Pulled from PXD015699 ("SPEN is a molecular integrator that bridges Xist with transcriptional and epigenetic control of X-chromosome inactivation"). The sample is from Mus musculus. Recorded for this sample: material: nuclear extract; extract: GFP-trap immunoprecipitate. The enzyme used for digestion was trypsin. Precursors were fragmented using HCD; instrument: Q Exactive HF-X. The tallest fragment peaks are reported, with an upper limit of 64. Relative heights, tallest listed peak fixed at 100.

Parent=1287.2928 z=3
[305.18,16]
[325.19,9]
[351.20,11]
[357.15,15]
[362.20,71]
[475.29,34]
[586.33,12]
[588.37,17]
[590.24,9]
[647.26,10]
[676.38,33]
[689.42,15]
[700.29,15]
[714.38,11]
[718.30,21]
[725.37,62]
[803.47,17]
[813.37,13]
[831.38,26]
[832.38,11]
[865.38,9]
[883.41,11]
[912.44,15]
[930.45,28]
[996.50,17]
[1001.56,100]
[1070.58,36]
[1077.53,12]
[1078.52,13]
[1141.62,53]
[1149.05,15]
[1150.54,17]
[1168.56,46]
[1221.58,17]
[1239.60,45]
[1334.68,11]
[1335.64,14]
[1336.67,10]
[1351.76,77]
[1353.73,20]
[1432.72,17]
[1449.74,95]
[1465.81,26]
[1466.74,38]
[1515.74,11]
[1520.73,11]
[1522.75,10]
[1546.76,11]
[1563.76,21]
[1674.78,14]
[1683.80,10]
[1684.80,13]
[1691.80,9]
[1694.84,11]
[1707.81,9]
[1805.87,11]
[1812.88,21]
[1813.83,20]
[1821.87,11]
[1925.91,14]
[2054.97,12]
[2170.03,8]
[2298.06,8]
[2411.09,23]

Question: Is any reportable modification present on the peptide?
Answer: Modified: yes (phosphorylation on S26).

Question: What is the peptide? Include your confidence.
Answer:
- ADTSSQGALVFLSKDYEIENQNPLAS(ph)PTNTLLGSAK 98%

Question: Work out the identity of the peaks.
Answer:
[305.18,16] y3
[325.19,9] NPL internal
[351.20,11] unknown
[357.15,15] b4-H2O
[362.20,71] y4
[475.29,34] y5
[586.33,12] unknown
[588.37,17] y6
[590.24,9] b6
[647.26,10] b7
[676.38,33] y14-H3PO4^2+
[689.42,15] y7
[700.29,15] b8-H2O
[714.38,11] unknown
[718.30,21] b8
[725.37,62] y14^2+
[803.47,17] y8
[813.37,13] b9-H2O
[831.38,26] b9
[832.38,11] unknown
[865.38,9] unknown
[883.41,11] unknown
[912.44,15] b10-H2O
[930.45,28] b10
[996.50,17] unknown
[1001.56,100] y10
[1070.58,36] y11-H3PO4
[1077.53,12] b11
[1078.52,13] b11 13C
[1141.62,53] y12-H3PO4
[1149.05,15] b21^2+
[1150.54,17] y11-H2O
[1168.56,46] y11
[1221.58,17] y12-H2O
[1239.60,45] y12
[1334.68,11] y13-H2O
[1335.64,14] y24^2+
[1336.67,10] unknown
[1351.76,77] y14-H3PO4
[1353.73,20] unknown
[1432.72,17] y14-NH3
[1449.74,95] y14
[1465.81,26] y15-H3PO4
[1466.74,38] unknown
[1515.74,11] unknown
[1520.73,11] b15
[1522.75,10] unknown
[1546.76,11] y15-NH3
[1563.76,21] y15
[1674.78,14] y16-NH3
[1683.80,10] b16
[1684.80,13] b31-NH3^2+
[1691.80,9] unknown
[1694.84,11] unknown
[1707.81,9] unknown
[1805.87,11] y17
[1812.88,21] b17
[1813.83,20] unknown
[1821.87,11] b34^2+
[1925.91,14] unknown
[2054.97,12] b19
[2170.03,8] unknown
[2298.06,8] unknown
[2411.09,23] b22